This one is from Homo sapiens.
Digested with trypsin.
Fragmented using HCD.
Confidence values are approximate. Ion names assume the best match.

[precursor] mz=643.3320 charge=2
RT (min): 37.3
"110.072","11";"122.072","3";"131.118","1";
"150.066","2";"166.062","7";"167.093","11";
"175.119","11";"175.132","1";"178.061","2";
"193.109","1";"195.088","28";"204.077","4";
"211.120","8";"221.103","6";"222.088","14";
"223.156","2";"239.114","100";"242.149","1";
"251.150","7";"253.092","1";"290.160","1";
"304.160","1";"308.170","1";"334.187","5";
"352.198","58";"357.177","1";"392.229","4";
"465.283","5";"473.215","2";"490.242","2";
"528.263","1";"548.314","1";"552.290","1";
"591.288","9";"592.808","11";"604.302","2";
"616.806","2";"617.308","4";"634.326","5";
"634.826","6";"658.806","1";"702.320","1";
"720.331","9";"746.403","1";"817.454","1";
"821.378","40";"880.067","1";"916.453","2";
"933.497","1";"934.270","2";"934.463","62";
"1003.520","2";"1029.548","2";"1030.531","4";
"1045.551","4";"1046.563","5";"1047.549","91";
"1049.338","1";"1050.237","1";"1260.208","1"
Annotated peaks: 110.072 [H immonium], 175.119 [y1], 211.120 [a2], 221.103 [b2-H2O], 223.156 [internal-HL-CO], 239.114 [b2], 251.150 [internal-HL], 304.160 [y2], 334.187 [b3-H2O], 352.198 [b3], 465.283 [b4], 473.215 [y3-NH3], 490.242 [y3], 548.314 [b5-H2O], 591.288 [y4], 592.808 [y9^2], 634.326 [precursor-H2O^2], 634.826 [precursor-H2O^2+i], 702.320 [y5-H2O], 720.331 [y5], 821.378 [y6], 916.453 [y7-H2O], 934.463 [y7], 1030.531 [y8-NH3], 1047.549 [y8]
Ranked matches:
1. THLLTETWQ[+0.9840]R | 99%
Calculated mass: 1284.6463 Da; Precursor error: +2.5 ppm; Protein match: Deoxyribonuclease-2-beta (DNASE2B, Q8WZ79); Taxon: Homo sapiens; Neutral mass: 1284.649 Da; Residues the ladder does not order: none